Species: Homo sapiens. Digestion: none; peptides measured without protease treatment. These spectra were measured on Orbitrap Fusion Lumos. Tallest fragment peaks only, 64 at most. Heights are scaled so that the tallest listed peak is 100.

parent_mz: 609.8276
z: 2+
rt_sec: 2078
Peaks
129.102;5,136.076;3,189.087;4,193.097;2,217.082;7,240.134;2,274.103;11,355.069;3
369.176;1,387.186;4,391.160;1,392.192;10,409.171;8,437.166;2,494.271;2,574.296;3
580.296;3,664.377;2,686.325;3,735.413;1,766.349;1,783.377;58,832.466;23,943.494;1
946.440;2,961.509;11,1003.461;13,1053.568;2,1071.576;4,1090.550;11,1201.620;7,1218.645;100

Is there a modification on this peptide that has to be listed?
No, nothing to report.

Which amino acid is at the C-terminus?
Phenylalanine, written F.

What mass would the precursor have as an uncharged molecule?
1217.641 Da, the result of (m/z minus 1.00728) times 2.

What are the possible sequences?
KEEPAGLATRF, 0.99

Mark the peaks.
494.271 is y4 | 664.377 is y6 | 735.413 is y7 | 832.466 is y8 | 961.509 is y9 | 1090.550 is y10 | 387.186 is b3 | 1053.568 is b10 | 943.494 is y9-H2O | 240.134 is b2-H2O | 369.176 is b3-H2O | 1218.645 is precursor
Likely interfering peptide: SEGYPGQRYY (2+, m/z 610.27): 217.082 is b2 | 274.103 is b3 | 437.166 is b4 | 686.325 is y5 | 783.377 is y6 | 946.440 is y7 | 1003.461 is y8